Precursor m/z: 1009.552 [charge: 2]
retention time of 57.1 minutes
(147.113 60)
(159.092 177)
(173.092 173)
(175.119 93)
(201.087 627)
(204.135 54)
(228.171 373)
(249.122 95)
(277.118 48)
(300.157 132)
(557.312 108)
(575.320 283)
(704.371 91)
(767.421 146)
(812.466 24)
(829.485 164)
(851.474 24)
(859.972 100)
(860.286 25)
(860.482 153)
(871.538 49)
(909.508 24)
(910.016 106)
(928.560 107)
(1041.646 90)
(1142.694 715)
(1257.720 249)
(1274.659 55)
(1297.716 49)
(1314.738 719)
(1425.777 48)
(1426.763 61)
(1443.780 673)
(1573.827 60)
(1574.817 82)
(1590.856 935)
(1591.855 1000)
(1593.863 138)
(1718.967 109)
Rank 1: AEVKFEGDTLVNRIE[+57.0215]LK (70%)
Neutral mass: 2017.089 Da
What each peak is: 147.11 (y1), 829.49 (y6), 928.56 (y7), 1041.65 (y8), 1142.69 (y9), 1257.72 (y10), 1314.74 (y11), 1443.78 (y12), 1590.86 (y13), 1718.97 (y14), 859.97 (y14++), 909.51 (y15++), 201.09 (b2), 300.16 (b3), 575.32 (b5), 704.37 (b6), 812.47 (y6-NH3), 1297.72 (y11-NH3), 1425.78 (y12-H2O), 1426.76 (y12-NH3), 1573.83 (y13-NH3), 851.47 (y14-NH3++), 557.31 (b5-H2O), 173.09 (a2), 228.17 (int. VK), 249.12 (int. FE-CO), 277.12 (int. FE), 1574.82 (y13-NH3 isotope), 1591.86 (y13 isotope)

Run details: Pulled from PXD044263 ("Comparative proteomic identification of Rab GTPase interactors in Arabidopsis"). The sample was obtained from Arabidopsis thaliana. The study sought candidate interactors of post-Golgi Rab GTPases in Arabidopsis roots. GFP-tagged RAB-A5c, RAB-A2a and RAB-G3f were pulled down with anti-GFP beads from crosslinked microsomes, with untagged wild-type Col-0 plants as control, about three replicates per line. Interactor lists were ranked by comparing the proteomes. Sample conditions: strain: Col-0; material: roots; treatment: naphthyl acetic acid; dose: 5 µM; time: 3 days after treatment (17 days growth); medium: 0.3x Murashige and Skoog, 1% sucrose, liquid; extract: anti-GFP co-immunoprecipitation of crosslinked microsomes. Digest: trypsin. Instrument for these spectra: Q Exactive.